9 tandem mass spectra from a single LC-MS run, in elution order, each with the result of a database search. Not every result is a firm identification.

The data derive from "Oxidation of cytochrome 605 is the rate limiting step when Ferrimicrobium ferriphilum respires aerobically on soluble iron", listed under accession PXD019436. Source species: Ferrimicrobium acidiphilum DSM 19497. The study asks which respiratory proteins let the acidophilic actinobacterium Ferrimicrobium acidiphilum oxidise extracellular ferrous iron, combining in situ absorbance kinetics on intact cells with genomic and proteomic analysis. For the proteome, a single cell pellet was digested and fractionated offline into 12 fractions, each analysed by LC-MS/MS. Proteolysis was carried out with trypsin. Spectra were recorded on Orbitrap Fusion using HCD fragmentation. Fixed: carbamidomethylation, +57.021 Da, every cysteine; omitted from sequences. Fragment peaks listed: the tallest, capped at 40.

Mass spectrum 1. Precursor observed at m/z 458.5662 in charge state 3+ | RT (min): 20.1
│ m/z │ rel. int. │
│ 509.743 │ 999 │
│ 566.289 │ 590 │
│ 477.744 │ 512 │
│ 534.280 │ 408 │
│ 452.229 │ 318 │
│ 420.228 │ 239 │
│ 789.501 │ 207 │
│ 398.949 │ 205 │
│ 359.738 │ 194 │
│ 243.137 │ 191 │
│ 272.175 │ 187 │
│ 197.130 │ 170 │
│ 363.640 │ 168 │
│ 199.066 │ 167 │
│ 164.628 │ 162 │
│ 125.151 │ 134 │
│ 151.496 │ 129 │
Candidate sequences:
1. ELIDEM(+15.99)AAGRPR [strong]
Mods: oxidation on M6 | Precursor mass error: -0.1 ppm | Bond coverage: 4 of 11
What each peak is:
  509.743 y9^2+
  566.289 y10^2+
  477.744 y9-CH4SO^2+
  452.229 y8^2+
  243.137 b2
  272.175 y2

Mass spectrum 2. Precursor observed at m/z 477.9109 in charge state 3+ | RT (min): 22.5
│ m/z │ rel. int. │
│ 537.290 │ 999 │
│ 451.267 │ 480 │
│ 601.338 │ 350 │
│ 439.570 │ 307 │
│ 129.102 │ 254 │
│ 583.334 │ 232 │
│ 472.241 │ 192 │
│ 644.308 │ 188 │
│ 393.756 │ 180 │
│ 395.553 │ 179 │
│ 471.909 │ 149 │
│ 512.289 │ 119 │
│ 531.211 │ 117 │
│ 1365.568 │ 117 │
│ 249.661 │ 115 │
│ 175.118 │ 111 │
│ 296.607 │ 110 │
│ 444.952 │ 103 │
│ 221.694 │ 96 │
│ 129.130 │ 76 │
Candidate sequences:
1. DDKGDDRGVVSLR [strong]
Mods: none | Precursor mass error: -0.3 ppm | Bond coverage: 6 of 12
What each peak is:
  537.290 y10^2+
  451.267 y8^2+
  601.338 y11^2+
  439.570 y12^3+
  472.241 prec-NH3^3+
  393.756 y7^2+
  471.909 prec-H2O^3+
  531.211 b5
  175.118 y1

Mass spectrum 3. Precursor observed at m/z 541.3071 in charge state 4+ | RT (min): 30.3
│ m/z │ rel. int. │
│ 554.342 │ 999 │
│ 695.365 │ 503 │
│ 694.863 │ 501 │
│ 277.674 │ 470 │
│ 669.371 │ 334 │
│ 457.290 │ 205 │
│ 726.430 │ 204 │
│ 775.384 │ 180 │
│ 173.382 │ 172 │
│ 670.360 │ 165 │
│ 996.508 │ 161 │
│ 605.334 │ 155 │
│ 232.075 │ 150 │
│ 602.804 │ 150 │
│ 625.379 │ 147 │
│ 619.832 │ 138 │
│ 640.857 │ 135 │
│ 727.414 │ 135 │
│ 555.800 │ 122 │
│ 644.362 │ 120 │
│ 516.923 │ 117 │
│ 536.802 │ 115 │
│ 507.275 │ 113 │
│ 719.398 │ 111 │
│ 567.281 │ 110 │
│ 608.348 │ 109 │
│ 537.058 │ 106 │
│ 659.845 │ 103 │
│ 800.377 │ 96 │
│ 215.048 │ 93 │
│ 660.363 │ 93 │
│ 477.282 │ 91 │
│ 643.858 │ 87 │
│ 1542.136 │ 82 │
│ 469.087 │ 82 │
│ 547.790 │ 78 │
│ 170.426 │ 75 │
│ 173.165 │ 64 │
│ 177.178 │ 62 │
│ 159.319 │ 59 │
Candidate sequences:
1. EHVSKPVVAYVAGVTAPPGRK [very strong]
Mods: none | Precursor mass error: -0.7 ppm | Bond coverage: 10 of 20
What each peak is:
  554.342 y5
  277.674 y5^2+
  669.371 b13^2+
  457.290 y4
  726.430 y7
  605.334 b11^2+
  625.379 y6
  640.857 b12^2+
  555.800 b10^2+
  644.362 y13^2+ isotope
  536.802 prec-H2O^4+
  608.348 y12^2+
  537.058 prec-NH3^4+
  660.363 b13-H2O^2+
  477.282 y10^2+
  643.858 y13^2+

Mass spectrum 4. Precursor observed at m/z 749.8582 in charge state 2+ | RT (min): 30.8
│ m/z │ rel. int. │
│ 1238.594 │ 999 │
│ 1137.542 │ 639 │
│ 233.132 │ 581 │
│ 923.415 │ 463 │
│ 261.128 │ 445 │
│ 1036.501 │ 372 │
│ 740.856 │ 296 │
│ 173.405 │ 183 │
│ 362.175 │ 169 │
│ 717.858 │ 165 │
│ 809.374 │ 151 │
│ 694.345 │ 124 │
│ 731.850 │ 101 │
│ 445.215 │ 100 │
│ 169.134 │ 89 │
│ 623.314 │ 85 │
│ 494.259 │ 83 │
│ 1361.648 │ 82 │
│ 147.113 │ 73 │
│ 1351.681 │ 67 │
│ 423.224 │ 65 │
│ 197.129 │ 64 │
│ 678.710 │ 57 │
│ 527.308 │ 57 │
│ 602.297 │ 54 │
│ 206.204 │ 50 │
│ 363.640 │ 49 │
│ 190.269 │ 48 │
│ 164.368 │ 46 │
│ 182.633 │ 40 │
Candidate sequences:
1. M(+15.99)LTTLNDAEAFEK [very strong]
Mods: oxidation on M1 | Precursor mass error: -0.2 ppm | Bond coverage: 11 of 12
What each peak is:
  1238.594 y11
  1137.542 y10
  233.132 a2
  923.415 y8
  261.128 b2
  1036.501 y9
  740.856 prec-H2O^2+
  362.175 b3
  717.858 prec-CH4SO^2+
  809.374 y7
  694.345 y6
  445.215 b4-H2O
  623.314 y5
  494.259 y4
  147.113 y1
  1351.681 y12
  423.224 y3
  197.129 b2-CH4SO

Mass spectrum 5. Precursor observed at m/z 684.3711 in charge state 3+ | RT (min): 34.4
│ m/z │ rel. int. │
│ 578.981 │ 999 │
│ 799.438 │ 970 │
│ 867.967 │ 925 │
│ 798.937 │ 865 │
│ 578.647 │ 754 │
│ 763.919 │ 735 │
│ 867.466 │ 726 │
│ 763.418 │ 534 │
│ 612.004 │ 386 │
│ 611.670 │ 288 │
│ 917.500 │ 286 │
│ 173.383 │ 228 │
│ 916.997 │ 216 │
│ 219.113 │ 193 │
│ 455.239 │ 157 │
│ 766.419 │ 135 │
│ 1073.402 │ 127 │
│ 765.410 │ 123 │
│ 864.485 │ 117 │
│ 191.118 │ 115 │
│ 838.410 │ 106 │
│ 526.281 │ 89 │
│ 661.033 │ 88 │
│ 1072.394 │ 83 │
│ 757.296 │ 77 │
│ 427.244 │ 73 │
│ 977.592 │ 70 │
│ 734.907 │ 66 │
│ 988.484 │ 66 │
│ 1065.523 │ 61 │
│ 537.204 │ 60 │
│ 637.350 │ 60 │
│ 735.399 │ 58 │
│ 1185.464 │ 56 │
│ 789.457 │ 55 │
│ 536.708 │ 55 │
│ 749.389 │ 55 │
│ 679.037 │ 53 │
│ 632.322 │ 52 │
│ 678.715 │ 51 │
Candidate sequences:
1. AFVHAGYNVFRPIFVGTR [strong]
Mods: none | Precursor mass error: +0.7 ppm | Bond coverage: 6 of 17
What each peak is:
  578.981 y15^3+ isotope
  799.438 y14^2+ isotope
  867.967 y15^2+ isotope
  798.937 y14^2+
  578.647 y15^3+
  763.919 y13^2+ isotope
  867.466 y15^2+
  763.418 y13^2+
  612.004 y16^3+ isotope
  611.670 y16^3+
  917.500 y16^2+ isotope
  916.997 y16^2+
  219.113 b2
  455.239 b4
  191.118 a2
  526.281 b5
  427.244 a4
  734.907 y12^2+
  789.457 y7

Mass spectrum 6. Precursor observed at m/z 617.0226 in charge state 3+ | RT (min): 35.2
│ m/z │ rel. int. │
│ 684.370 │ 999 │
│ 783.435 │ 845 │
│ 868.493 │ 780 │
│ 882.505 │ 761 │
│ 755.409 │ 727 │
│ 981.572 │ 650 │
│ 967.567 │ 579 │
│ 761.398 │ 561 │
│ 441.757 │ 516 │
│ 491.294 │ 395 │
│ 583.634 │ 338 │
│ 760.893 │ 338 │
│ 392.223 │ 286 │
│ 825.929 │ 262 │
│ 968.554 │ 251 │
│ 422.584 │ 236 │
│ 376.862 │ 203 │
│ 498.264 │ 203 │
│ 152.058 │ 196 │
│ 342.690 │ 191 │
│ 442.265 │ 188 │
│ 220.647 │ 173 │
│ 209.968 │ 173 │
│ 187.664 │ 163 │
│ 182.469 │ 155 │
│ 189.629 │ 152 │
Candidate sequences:
1. RLEGVEVVVLASVVDHK [strong]
Mods: none | Precursor mass error: -0.5 ppm | Bond coverage: 6 of 16
What each peak is:
  684.370 b6
  783.435 b7
  868.493 y8
  882.505 b8
  755.409 y7
  981.572 b9
  967.567 y9
  441.757 b8^2+
  491.294 b9^2+
  392.223 b7^2+
  498.264 y4
  342.690 b6^2+

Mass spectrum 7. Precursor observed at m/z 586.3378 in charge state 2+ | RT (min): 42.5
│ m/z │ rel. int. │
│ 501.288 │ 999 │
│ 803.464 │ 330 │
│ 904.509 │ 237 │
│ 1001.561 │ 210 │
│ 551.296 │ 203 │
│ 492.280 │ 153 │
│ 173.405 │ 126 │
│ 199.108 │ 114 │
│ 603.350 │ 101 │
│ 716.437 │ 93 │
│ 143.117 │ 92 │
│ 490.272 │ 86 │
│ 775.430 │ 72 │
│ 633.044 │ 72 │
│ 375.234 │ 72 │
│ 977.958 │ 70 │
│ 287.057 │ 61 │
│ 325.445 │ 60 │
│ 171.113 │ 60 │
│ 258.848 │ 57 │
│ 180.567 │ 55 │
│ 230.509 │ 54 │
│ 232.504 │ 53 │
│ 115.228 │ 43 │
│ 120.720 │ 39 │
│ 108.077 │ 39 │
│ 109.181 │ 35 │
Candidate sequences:
1. GIPTSILDSLR [very strong]
Mods: none | Precursor mass error: +0.2 ppm | Bond coverage: 6 of 10
What each peak is:
  501.288 y9^2+
  803.464 y7
  904.509 y8
  1001.561 y9
  492.280 y9-H2O^2+
  199.108 internal PT
  603.350 y5
  716.437 y6
  143.117 a2
  375.234 y3
  171.113 b2

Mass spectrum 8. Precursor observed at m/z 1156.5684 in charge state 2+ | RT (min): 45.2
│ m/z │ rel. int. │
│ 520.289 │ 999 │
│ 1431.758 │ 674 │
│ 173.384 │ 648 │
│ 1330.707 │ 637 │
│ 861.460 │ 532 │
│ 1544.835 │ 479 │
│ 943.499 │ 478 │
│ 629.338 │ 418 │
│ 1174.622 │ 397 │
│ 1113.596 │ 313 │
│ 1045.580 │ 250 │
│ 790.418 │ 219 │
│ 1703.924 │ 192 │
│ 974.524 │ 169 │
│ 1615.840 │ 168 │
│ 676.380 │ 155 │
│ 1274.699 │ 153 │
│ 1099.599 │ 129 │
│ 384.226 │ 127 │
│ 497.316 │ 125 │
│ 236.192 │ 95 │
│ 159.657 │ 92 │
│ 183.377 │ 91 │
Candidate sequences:
1. AFSSGCSALTGVEAIANGVPTFR [strong]
Mods: only the fixed ones | Precursor mass error: -1.9 ppm | Bond coverage: 10 of 22
What each peak is:
  520.289 y4
  1431.758 y14
  1330.707 y13
  861.460 y8
  1544.835 y15
  1174.622 y11
  1045.580 y10
  790.418 y7
  974.524 y9
  676.380 y6

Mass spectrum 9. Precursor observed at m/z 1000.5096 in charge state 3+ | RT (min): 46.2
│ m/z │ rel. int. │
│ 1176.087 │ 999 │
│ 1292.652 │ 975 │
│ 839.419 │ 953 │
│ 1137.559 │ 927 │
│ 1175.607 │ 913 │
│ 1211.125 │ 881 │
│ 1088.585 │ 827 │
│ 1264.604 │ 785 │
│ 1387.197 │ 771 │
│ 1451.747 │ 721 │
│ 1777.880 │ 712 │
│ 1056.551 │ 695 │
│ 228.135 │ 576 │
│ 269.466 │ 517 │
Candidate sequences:
1. NLSTYASSPIWSVVDGPWKLSSFTTAGK [weak]
What each peak is:
  1292.652 y24^2+
  1175.607 y22^2+
  1211.125 y23^2+
  1088.585 y20^2+
  228.135 b2